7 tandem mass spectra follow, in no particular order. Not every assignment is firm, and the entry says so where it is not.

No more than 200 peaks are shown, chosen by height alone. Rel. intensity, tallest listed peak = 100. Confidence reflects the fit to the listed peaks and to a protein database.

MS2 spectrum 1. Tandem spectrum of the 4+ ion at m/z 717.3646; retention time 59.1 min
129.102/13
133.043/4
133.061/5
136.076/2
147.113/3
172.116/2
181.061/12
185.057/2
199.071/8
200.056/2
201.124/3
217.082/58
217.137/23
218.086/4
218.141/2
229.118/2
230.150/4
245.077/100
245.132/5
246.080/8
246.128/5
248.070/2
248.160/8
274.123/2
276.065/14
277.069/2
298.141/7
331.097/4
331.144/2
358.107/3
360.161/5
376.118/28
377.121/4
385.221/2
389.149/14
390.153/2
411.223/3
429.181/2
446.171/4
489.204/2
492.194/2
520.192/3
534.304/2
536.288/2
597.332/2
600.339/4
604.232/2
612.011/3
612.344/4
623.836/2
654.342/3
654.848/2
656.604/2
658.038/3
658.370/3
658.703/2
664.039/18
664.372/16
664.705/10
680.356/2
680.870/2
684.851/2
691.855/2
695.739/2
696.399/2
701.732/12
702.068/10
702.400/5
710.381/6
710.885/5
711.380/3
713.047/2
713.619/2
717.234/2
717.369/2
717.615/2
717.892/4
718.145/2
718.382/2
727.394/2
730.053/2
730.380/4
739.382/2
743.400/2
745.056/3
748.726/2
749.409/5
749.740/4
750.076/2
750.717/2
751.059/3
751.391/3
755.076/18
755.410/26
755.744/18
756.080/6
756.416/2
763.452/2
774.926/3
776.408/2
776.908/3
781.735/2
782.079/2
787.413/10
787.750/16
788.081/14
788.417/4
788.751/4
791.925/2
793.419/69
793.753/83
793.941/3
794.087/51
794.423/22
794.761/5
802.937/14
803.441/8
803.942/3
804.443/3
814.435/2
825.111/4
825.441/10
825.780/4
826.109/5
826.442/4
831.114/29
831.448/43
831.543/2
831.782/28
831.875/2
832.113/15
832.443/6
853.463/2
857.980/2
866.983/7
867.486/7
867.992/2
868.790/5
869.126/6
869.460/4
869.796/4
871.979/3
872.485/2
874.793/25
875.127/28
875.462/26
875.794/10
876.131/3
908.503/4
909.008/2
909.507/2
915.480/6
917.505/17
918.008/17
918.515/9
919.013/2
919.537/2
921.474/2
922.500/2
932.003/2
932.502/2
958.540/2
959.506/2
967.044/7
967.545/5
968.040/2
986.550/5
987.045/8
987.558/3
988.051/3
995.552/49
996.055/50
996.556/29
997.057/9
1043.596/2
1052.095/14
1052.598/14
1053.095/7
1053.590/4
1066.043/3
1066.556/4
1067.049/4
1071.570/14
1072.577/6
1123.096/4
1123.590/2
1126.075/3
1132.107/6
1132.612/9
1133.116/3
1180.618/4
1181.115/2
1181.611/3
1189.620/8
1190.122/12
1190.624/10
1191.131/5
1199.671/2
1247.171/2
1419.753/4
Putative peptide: unknown

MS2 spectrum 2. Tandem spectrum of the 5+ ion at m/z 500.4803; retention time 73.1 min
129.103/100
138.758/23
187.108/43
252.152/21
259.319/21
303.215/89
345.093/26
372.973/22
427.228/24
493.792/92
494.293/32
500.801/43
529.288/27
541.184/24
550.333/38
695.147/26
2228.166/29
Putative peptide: DVLKSTKPLQEC[Carbamidomethyl]LALRLDDKR, 60%; anything else, 40%
Ions assigned:
- a2+, 187.108
- y2+, 303.215
- y8++, 493.792
- y8++ iso1, 494.293
- y9++, 550.333

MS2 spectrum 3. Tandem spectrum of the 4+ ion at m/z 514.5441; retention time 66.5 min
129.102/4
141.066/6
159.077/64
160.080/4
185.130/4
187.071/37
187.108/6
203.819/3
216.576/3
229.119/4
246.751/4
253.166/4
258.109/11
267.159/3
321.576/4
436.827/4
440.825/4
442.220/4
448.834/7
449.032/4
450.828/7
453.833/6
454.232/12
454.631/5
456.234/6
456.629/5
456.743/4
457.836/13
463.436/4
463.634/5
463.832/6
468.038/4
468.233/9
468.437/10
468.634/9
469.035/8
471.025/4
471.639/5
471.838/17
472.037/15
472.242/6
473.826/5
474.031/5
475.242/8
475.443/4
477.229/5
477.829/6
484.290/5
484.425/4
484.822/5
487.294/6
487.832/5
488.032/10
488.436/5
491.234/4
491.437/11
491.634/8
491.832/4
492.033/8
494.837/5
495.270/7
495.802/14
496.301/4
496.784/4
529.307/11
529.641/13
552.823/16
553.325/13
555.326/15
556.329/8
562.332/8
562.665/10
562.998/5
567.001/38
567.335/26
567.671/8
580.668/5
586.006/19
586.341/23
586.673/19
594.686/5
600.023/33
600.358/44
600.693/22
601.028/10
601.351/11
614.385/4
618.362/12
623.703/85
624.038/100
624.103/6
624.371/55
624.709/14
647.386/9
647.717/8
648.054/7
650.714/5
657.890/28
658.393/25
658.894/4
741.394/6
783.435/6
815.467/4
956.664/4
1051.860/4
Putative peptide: DAAVLRDPLNPRLHAQRL, 95%
Theoretical neutral mass: 2054.1497 Da
Precursor error: -1.2 ppm
Ions assigned:
- a2+, 159.077
- a2+ iso1, 160.080
- b2+, 187.071
- b3+, 258.109
- int VLRD, 484.290
- y4+, 487.294
- y8++, 495.802
- y8++ iso1, 496.301
- y13+++, 529.307
- y13+++ iso1, 529.641
- y9++, 552.823
- y9++ iso1, 553.325
- y14+++, 567.001
- y14+++ iso1, 567.335
- y14+++ iso2, 567.671
- y15+++, 600.023
- y15+++ iso1, 600.358
- y15+++ iso2, 600.693
- y15+++ iso3, 601.028
- y16+++, 623.703
- y16+++ iso1, 624.038
- y16+++ iso2, 624.371
- y16+++ iso3, 624.709
- y17+++, 647.386
- y17+++ iso1, 647.717
- y17+++ iso2, 648.054
- y11++, 657.890
- y11++ iso1, 658.393
- y11++ iso2, 658.894
- b7+, 741.394

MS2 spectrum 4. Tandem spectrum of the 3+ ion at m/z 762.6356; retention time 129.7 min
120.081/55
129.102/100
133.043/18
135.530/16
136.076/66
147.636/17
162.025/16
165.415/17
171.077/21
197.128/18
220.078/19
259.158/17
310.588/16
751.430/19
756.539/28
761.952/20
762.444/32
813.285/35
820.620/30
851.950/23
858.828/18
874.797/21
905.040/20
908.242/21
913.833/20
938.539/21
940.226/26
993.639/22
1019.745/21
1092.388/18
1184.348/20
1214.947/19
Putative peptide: no peptide assigned

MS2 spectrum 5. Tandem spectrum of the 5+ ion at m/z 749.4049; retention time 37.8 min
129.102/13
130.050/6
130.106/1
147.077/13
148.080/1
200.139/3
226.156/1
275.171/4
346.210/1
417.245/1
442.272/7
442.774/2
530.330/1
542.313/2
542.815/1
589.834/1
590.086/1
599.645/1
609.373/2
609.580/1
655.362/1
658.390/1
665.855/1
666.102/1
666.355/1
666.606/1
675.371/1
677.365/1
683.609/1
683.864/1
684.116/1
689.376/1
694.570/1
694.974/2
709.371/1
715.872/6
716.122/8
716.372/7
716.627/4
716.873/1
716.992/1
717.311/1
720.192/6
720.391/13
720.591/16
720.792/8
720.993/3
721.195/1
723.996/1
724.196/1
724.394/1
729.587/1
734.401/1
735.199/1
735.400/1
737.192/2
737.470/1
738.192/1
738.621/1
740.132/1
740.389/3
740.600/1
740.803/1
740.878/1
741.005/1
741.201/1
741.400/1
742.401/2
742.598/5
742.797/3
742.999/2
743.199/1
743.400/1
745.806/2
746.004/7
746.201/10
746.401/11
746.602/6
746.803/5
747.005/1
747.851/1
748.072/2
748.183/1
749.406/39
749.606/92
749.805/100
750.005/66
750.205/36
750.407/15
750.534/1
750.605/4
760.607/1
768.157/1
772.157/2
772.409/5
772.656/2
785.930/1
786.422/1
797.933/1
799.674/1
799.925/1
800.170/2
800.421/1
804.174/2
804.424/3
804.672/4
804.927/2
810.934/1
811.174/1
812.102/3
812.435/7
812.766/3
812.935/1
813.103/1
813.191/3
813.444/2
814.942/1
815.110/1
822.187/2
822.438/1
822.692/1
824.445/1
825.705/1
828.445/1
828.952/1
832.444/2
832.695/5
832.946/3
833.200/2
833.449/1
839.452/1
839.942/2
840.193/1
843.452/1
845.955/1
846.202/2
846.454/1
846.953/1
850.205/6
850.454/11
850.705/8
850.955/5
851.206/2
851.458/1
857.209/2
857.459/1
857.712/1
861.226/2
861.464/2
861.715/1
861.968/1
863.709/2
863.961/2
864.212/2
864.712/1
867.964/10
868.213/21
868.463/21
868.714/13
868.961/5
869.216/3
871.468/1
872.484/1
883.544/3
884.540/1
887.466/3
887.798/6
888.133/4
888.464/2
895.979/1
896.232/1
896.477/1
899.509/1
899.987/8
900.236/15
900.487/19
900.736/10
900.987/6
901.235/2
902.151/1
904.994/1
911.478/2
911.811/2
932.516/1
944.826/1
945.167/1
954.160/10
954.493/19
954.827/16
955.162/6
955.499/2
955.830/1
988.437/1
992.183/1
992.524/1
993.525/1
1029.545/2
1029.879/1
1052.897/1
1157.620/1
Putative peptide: no confident match

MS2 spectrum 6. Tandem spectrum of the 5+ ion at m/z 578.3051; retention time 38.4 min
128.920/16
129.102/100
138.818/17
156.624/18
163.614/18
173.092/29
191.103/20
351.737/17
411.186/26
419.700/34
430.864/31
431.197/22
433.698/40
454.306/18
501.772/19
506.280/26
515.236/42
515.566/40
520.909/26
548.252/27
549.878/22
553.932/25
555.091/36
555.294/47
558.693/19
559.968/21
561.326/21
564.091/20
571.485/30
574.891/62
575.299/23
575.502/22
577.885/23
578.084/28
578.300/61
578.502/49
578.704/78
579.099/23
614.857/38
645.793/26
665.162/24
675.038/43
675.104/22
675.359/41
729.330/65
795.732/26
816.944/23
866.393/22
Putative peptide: DRQNSQHPMSHNKVLINRDNIKATA, 90%
Theoretical neutral mass: 2886.4631 Da
Precursor error: +9.0 ppm
Ions assigned:
- y2-H2O+, 173.092
- y2+, 191.103
- b7++, 433.698
- y9++, 501.772
- b13+++, 520.909
- b14+++, 553.932
- y24^5, 555.294
- precursor-NH3^5, 574.891
- precursor^5, 578.300
- precursor^5 iso1, 578.502
- precursor^5 iso2, 578.704
- y11++, 614.857
- b6+, 729.330
- b20+++, 795.732
- b7+, 866.393

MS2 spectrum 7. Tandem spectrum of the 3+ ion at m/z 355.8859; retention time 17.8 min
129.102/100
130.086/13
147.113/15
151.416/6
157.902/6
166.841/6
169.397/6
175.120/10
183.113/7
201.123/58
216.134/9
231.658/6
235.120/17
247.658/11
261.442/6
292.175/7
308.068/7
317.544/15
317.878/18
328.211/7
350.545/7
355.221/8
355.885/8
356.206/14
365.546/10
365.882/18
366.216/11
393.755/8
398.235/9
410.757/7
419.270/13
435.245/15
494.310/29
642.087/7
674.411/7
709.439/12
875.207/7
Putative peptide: DLKSKPHLK, 95%
Theoretical neutral mass: 1064.6342 Da
Precursor error: +1.5 ppm
Ions assigned:
- y1-H2O+, 129.102
- y1-NH3+, 130.086
- y1+, 147.113
- a2+, 201.123
- y4++, 247.658
- y8+++, 317.544
- y8+++ iso1, 317.878
- precursor+++, 355.885
- y7-NH3++, 410.757
- y7++, 419.270
- y4+, 494.310
- y6+, 709.439

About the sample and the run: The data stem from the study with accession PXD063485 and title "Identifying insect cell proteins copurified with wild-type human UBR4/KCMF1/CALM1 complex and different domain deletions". The origin of the sample is Trichoplusia ni. Experimental condition: strain: High Five cells; material: purified recombinant human UBR4/KCMF1/CALM1 complex with copurified insect proteins; extract: HisTrap affinity and size-exclusion purification. Cleaved with Asp-N. Instrument = Orbitrap Exploris 480; fragmentation = HCD.